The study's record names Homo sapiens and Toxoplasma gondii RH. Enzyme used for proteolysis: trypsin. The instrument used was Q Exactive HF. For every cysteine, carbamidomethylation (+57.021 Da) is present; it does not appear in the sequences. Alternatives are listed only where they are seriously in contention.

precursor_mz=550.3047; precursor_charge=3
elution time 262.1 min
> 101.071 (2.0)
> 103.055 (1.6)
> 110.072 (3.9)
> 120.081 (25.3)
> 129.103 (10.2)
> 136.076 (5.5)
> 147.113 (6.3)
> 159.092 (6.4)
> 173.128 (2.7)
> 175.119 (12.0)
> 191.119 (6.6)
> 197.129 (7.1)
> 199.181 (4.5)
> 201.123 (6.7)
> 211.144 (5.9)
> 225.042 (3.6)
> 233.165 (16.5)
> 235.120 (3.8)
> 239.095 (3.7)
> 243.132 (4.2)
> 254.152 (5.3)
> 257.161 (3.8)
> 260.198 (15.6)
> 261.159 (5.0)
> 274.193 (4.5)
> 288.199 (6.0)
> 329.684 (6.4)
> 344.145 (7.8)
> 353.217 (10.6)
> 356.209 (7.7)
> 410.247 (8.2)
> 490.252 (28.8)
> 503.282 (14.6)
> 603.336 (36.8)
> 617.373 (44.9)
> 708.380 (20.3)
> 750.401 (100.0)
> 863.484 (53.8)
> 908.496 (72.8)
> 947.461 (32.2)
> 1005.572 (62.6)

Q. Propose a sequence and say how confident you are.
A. KLETWQLFIDDLK
Match confidence: 0.99

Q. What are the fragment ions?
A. imm(Q) 101.071, imm(F) 120.081, y1-H2O 129.103, y1 147.113, imm(W) 159.092, LF-CO internal 233.165, LE internal 243.132, y2 260.198, LF internal 261.159, b5++ 329.684, IDD internal 344.145, b3-H2O 353.217, y4 490.252, y5 603.336, y6 750.401, y7 863.484